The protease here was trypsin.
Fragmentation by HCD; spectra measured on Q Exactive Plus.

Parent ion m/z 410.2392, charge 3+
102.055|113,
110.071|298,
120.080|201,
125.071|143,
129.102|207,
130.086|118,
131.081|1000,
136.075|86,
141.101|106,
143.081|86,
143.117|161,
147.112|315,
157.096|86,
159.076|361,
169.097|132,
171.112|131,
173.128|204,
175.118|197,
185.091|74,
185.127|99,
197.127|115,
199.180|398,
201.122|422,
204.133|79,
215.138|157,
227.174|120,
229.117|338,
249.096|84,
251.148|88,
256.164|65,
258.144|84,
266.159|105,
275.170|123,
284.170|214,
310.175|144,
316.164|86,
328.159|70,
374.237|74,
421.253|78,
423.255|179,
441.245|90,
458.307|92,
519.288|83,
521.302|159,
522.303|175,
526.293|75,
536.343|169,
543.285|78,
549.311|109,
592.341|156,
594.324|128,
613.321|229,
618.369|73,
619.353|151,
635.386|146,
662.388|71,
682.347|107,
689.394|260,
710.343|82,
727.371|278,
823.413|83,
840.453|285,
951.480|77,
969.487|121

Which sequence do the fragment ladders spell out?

Charge 3+ and m/z 410.2392 put the neutral mass of the precursor at 1227.696 Da.

y ladder as read from the C-terminus, with water plus a proton (19.018) as the base:
y1 147.112: +128.094 = K
y2 204.133: +57.021 = G
y3 275.170: +71.037 = A
y4 374.237: +99.067 = V
y5 521.302: +147.065 = F
y6 592.341: +71.039 = A
y7 689.394: +97.053 = P
Last y ion to MH+: 539.31 = residues not identified by this step

b series, read from the N-terminus, starting from a proton (1.007):
b2 185.127: +184.120 = a gap that may be A + L/I (this step gives no order)
b3 256.164: +71.037 = A
b5 441.245: +185.081 = a gap that may be A + N, or G + Q (this step gives no order)

From b 441.245, y 689.394 and the neutral mass: 99.07 = V

These steps get as far as {184.120}A{185.081}VPAFVAGK, leaving the gaps open.

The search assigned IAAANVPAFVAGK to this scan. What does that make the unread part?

184.120 = IA (calculated 184.121)
185.081 = AN (calculated 185.080)
Its calculated mass is 1227.698 Da, and the precursor gives 1227.696.

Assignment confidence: 99%
Fragment annotation: y1 at 147.112; y7 at 689.394; y1-H2O at 129.102; immonium F at 120.080; b6-H2O at 522.303; y5 at 521.302; y6 at 592.341; b7-H2O at 619.353; y3 at 275.170; y1-NH3 at 130.086; b2 at 185.127; b5 at 441.245; internal PAF at 316.164; y3-NH3 at 258.144; y2 at 204.133; internal PAFVAG at 543.285; y4 at 374.237; internal AAAN at 328.159; b3 at 256.164